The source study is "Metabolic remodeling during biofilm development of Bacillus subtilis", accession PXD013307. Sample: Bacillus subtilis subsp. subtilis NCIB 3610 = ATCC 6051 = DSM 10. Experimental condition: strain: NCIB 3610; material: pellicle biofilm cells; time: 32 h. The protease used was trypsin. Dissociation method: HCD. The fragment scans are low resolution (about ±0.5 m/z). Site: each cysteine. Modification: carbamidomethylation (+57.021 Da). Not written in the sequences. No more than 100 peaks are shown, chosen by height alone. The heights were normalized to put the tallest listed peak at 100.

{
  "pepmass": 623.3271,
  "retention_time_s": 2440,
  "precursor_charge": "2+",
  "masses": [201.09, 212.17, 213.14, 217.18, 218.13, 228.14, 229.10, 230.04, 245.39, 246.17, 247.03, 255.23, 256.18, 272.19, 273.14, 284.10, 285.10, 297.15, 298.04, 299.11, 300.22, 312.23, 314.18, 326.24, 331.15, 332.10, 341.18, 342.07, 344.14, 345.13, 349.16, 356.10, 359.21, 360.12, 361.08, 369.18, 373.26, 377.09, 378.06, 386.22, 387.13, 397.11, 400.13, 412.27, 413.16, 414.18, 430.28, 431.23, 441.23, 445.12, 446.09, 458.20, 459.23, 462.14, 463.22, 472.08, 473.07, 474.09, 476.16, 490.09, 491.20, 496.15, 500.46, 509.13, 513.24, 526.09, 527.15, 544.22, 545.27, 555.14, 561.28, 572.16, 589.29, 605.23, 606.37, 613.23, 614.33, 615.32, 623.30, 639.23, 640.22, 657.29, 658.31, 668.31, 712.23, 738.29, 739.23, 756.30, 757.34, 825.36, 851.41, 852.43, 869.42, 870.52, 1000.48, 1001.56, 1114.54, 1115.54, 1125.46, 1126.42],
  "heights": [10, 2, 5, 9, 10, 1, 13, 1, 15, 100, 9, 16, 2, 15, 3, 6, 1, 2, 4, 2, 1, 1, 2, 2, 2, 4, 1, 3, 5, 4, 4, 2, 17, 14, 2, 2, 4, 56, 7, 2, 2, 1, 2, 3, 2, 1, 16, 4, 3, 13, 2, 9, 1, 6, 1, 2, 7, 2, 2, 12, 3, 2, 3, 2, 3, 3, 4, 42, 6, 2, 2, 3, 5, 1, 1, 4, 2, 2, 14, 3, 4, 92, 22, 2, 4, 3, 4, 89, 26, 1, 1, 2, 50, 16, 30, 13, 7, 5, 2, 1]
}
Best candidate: MNMLVINGTPR
Confidence: high, 99%
PTMs: none; Molecular formula: C52H92N16O15S2; Theoretical neutral mass: 1244.6369 Da; Mass error: +2.2 ppm; Bond coverage: 9 of 10; Protein: FMN-dependent NADPH-azoreductase (azr, O07529); Location: 1-11; Species: Bacillus subtilis; Order taken from the database: P10-R11
Fragment annotation: 218.13 [a2]; 229.10 [b2-NH3]; 246.17 [b2]; 272.19 [y2]; 349.16 [a3]; 373.26 [y3]; 377.09 [b3]; 378.06 [b3 13C]; 430.28 [y4]; 431.23 [y4 13C]; 462.14 [a4]; 473.07 [b4-NH3]; 474.09 [b4-NH3 13C]; 490.09 [b4]; 491.20 [b4 13C]; 527.15 [y5-NH3]; 544.22 [y5]; 545.27 [y5 13C]; 572.16 [b5-NH3]; 589.29 [b5]; 639.23 [y6-H2O]; 640.22 [y6-NH3]; 657.29 [y6]; 658.31 [y6 13C]; 738.29 [y7-H2O]; 756.30 [y7]; 757.34 [y7 13C]; 869.42 [y8]; 870.52 [y8 13C]; 1000.48 [y9]; 1001.56 [y9 13C]; 1114.54 [y10]; 1115.54 [y10 13C]